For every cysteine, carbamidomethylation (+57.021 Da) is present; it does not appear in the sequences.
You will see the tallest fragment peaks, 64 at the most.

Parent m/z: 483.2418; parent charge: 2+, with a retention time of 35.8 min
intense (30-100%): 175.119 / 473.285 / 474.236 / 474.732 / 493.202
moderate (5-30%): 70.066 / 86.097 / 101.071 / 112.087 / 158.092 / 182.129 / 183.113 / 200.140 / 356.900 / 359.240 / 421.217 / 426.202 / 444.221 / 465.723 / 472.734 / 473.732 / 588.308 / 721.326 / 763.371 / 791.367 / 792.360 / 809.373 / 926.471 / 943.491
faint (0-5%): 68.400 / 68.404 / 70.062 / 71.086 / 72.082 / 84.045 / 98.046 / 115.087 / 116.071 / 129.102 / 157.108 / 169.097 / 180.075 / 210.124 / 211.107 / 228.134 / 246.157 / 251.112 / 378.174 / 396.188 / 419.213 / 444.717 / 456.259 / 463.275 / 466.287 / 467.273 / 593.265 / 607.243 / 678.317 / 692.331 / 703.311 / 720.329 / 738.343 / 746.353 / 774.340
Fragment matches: nothing assigned
Assignment: no confident match

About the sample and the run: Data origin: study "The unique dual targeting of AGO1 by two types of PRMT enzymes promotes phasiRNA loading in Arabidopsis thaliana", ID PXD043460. The sample was prepared from Arabidopsis thaliana. Conditions of this sample: extract: in-gel trypsin digest. Proteins were digested with trypsin. Acquired on Q Exactive.